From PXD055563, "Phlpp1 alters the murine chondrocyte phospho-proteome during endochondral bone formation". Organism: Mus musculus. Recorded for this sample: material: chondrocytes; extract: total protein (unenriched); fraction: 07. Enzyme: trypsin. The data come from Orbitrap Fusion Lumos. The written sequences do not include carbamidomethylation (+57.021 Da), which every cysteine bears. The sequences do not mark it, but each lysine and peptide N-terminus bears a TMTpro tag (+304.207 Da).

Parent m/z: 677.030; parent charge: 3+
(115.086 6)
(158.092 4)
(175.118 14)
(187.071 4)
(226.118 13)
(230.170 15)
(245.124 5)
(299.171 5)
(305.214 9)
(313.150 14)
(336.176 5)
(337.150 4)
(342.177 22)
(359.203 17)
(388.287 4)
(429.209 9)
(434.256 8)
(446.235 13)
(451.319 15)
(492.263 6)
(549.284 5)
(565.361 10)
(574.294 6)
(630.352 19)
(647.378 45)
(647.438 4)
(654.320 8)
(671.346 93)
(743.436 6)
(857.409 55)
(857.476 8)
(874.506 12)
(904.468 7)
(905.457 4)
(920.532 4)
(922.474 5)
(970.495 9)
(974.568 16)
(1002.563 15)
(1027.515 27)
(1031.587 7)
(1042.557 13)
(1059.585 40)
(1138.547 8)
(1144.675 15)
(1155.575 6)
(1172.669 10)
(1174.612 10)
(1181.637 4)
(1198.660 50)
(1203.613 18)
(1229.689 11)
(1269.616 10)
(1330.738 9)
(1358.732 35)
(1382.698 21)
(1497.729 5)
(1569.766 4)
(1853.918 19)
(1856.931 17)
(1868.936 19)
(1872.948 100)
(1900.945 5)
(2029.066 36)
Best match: RADLNQGIGEPQSPSR
Certainty: secure, 99%
Modifications: only the fixed ones | Calculated monoisotopic mass: 2028.0673 Da | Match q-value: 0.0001 | Source protein: EF-hand domain-containing protein D2 (Efhd2, Q9D8Y0) | Position in protein: 62-77 | Protein's organism: Mus musculus
Assigned peaks:
(115.086 6) ?
(158.092 4) y1-17
(175.118 14) y1
(187.071 4) internal-AD
(226.118 13) internal-PQ
(230.170 15) ?
(245.124 5) y2-17
(299.171 5) internal-QGI
(305.214 9) intact tag
(313.150 14) internal-PQS
(336.176 5) y6^2
(337.150 4) ?
(342.177 22) y3-17
(359.203 17) y3
(388.287 4) ?
(429.209 9) y8^2
(434.256 8) ?
(446.235 13) y4
(451.319 15) ?
(492.263 6) ?
(549.284 5) ?
(565.361 10) ?
(574.294 6) y5
(630.352 19) b3-17
(647.378 45) b3
(647.438 4) ?
(654.320 8) y6-17
(671.346 93) y6
(743.436 6) b4-17
(857.409 55) y8
(857.476 8) b5-17
(874.506 12) b5
(904.468 7) ?
(905.457 4) ?
(920.532 4) ?
(922.474 5) ?
(970.495 9) y9
(974.568 16) a6
(1002.563 15) b6
(1027.515 27) y10
(1031.587 7) a7
(1042.557 13) b7-17
(1059.585 40) b7
(1138.547 8) y11-17
(1144.675 15) a8
(1155.575 6) y11
(1172.669 10) b8
(1174.612 10) ?
(1181.637 4) ?
(1198.660 50) ?
(1203.613 18) ?
(1229.689 11) b9
(1269.616 10) y12
(1330.738 9) a10
(1358.732 35) b10
(1382.698 21) y13
(1497.729 5) y14
(1569.766 4) ?
(1853.918 19) ?
(1856.931 17) ?
(1868.936 19) ?
(1872.948 100) ?
(1900.945 5) ?
(2029.066 36) p